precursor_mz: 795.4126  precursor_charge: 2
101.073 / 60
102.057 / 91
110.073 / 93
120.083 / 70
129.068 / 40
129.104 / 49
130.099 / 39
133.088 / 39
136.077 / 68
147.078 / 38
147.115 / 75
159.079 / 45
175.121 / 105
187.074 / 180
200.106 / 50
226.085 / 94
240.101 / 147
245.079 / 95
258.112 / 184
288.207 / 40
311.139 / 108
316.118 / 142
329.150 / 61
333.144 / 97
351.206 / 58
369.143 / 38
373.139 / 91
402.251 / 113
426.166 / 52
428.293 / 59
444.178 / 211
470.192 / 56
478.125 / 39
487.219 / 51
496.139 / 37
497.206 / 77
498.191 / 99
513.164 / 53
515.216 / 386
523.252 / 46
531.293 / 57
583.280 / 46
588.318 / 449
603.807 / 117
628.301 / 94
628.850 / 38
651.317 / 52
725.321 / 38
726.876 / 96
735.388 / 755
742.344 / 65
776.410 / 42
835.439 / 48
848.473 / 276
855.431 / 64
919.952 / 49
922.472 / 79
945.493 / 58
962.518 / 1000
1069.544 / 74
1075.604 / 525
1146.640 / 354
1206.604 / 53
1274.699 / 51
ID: ADEQAINIFGENLR
Chance of being right: 99%
Modified residues: none; Molecular formula: C68H108N20O24; Monoisotopic mass: 1588.7845 Da; Explained intensity: 79%; Cleavages seen: 12 of 13; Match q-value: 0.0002; Measured neutral mass: 1588.811 Da
Annotated peaks: 101.073 is imm. Q, 102.057 is imm. E, 120.083 is imm. F, 159.079 is a2, 175.121 is y1, 187.074 is b2, 200.106 is internal QA, 240.101 is internal EQ-H2O, 245.079 is internal DE, 258.112 is internal EQ, 288.207 is y2, 311.139 is internal EQA-H2O, 316.118 is b3, 329.150 is internal EQA, 373.139 is internal DEQ, 402.251 is y3, 426.166 is b4-H2O, 444.178 is b4, 487.219 is a5, 497.206 is b5-H2O, 498.191 is b5-NH3, 515.216 is b5, 531.293 is y4, 588.318 is y5, 628.301 is b6, 628.850 is y11-H2O++, 725.321 is b7-NH3, 735.388 is y6, 742.344 is b7, 848.473 is y7, 855.431 is b8, 945.493 is y8-NH3, 962.518 is y8, 1075.604 is y9, 1146.640 is y10, 1274.699 is y11

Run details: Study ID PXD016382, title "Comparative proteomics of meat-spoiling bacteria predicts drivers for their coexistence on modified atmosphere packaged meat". Recorded for this sample: material: bacterial cells; medium: meat simulation medium; time: exponential growth phase. The peptides result from digestion with trypsin. Fragmentation was carried out by HCD, with Q Exactive HF-X as the instrument.